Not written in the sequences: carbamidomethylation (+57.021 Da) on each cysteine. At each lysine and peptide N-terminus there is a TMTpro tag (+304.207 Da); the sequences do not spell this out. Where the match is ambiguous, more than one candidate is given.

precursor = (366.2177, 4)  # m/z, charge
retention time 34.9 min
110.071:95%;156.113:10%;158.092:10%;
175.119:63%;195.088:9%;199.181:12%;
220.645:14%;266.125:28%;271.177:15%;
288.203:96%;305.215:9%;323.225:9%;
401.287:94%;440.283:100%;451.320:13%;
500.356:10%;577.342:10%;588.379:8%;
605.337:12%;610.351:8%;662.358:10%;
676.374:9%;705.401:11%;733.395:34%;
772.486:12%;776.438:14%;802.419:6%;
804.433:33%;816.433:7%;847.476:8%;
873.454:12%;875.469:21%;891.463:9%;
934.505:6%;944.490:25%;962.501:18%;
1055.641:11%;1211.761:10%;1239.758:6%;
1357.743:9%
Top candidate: AGHYAASVIIR
Reliability: 99%
Modifications: only the fixed ones
Chemical formula: C60[13C]7H109N17[15N]2O17
Error: -0.5 ppm
Intensity explained: 64%
Protein: Adenosine kinase (Adk, Q64640)
Measured neutral mass: 1460.842 Da
Order not fixed by the main ion series: A1-Y4
Fragment assignments:
110.071:95% <immonium H>;156.113:10% <unknown>;158.092:10% <y1-NH3>;
175.119:63% <y1>;195.088:9% <internal GH>;199.181:12% <unknown>;
220.645:14% <unknown>;266.125:28% <unknown>;271.177:15% <y2-NH3>;
288.203:96% <y2>;305.215:9% <whole tag>;323.225:9% <unknown>;
401.287:94% <y3>;440.283:100% <unknown>;451.320:13% <unknown>;
500.356:10% <y4>;577.342:10% <unknown>;588.379:8% <unknown>;
605.337:12% <unknown>;610.351:8% <unknown>;662.358:10% <unknown>;
676.374:9% <unknown>;705.401:11% <a4>;733.395:34% <b4>;
772.486:12% <unknown>;776.438:14% <a5>;802.419:6% <unknown>;
804.433:33% <b5>;816.433:7% <unknown>;847.476:8% <a6>;
873.454:12% <unknown>;875.469:21% <b6>;891.463:9% <unknown>;
934.505:6% <a7>;944.490:25% <b7-H2O>;962.501:18% <b7>;
1055.641:11% <unknown>;1211.761:10% <unknown>;1239.758:6% <unknown>;
1357.743:9% <unknown>

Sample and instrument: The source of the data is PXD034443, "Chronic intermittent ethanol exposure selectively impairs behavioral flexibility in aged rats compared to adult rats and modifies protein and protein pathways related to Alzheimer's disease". The analysed material came from Rattus norvegicus. Proteins were proteolysed with trypsin. The mass spectrometer used for acquisition was Q Exactive HF.